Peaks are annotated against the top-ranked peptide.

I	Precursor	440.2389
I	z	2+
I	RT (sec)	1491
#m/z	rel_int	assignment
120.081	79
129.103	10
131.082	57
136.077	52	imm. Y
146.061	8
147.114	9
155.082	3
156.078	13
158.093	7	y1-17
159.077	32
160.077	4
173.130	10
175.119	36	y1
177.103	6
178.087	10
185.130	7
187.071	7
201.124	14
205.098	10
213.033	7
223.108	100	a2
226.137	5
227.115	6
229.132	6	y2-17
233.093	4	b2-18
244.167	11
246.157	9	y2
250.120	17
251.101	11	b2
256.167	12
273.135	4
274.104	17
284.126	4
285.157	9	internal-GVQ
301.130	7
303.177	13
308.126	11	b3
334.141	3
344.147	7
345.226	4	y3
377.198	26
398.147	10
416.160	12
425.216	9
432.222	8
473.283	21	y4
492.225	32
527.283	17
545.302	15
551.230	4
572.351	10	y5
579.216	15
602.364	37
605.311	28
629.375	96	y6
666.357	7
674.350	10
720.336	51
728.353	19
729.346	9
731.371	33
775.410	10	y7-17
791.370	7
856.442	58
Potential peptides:
1. SYGVQVAR: very high, 99%
Mass error: +2.5 ppm | Bonds covered: 6 of 7 | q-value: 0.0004 | Precursor neutral mass: 878.463 Da
Likely co-fragmented peptide: FGEIEQR (2+), giving b2 205.10, y2 303.18, b3 334.14, y3 432.22, y4 545.30, y5 674.35, y6 731.37

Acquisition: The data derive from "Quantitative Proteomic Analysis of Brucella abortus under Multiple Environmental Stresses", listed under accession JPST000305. The origin of the sample is Brucella abortus. Recorded for this sample: strain: 104-M; material: cells. The proteins had been digested by trypsin. The mass spectrometer was Q Exactive.